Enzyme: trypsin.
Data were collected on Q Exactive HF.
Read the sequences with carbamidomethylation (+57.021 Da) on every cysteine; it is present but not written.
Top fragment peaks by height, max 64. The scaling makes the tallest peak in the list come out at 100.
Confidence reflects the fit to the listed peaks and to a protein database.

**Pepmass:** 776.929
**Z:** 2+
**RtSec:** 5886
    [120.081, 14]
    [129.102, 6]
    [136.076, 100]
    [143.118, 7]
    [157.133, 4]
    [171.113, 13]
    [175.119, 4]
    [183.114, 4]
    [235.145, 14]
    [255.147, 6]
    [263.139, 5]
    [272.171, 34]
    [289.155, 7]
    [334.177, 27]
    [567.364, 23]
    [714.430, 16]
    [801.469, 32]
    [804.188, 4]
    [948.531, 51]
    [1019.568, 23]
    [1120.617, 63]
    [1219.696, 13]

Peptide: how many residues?
Residues: 14.

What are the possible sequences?
1) GIYVTAFSFPVVPR (confidence 0.99)

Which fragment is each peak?
- 120.081: immonium F
- 136.076: immonium Y
- 143.118: a2
- 171.113: b2
- 175.119: y1
- 235.145: int(YV-28)
- 255.147: y2-17
- 263.139: int(YV)
- 272.171: y2
- 334.177: b3
- 567.364: y5
- 714.430: y6
- 801.469: y7
- 948.531: y8
- 1019.568: y9
- 1120.617: y10
- 1219.696: y11

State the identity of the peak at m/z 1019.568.
m/z: 1019.568 | Ion: y9 | Description: the last 9 residues (AFSFPVVPR), charge 1+

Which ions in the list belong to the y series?
y1, y2, y5, y6, y7, y8, y9, y10 and y11.